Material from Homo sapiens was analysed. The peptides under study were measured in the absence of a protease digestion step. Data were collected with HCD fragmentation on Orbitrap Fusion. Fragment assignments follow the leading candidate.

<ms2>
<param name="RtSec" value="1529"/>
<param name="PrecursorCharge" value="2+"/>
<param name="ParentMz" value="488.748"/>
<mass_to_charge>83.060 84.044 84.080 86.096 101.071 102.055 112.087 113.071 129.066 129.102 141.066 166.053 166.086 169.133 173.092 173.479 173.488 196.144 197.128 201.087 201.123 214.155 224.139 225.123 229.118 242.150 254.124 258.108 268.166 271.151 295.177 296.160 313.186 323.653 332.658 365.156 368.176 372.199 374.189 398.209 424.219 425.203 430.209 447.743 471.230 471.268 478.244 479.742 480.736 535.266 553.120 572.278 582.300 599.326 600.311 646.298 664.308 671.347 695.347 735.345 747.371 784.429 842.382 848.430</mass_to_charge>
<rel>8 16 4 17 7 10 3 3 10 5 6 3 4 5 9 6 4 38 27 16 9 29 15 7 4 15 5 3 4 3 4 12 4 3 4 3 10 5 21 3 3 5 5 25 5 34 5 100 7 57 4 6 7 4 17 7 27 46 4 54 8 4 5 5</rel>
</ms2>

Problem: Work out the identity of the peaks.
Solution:
ion	m/z
parent-H2O++	479.742
y(5)	535.266
y(7)	735.345
y(7)-CH4SO	671.347
y(5)-CH4SO	471.268
a(2)	214.155
y(6)	664.308
y(6)-CH4SO	600.311
imm L/I	86.096
imm E-H2O	84.044
int. AE	201.087
b(2)	242.150
b(2)-H2O	224.139
b(3)-NH3	296.160
imm E	102.055
y(7)++	368.176
int. AE-CO	173.092
y(2)-CH4SO	201.123
b(2)-NH3	225.123
a(1)	101.071
y(6)-H2O	646.298
b(4)-NH3	425.203
y(4)	478.244
b(8)-NH3	842.382
b(8)++	430.209
y(8)	848.430
y(8)-CH4SO	784.429
y(6)++	332.658
b(3)-H2O	295.177
b(3)	313.186
b(7)-NH3	695.347
b(4)-H2O	424.219
int. GGR	271.151
imm R-NH3	112.087
int. AEG	258.108
y(6)-H2O++	323.653

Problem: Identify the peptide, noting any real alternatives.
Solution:
1) QLAEGGRM[Oxidation]V 99%

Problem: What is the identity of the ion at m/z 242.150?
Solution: The annotation at m/z 242.150 is b(2), which stands for the first 2 residues (QL), charge 1+.

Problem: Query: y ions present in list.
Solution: y4, y5, y6, y7 and y8.

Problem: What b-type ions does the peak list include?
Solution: b2, b3 and b8.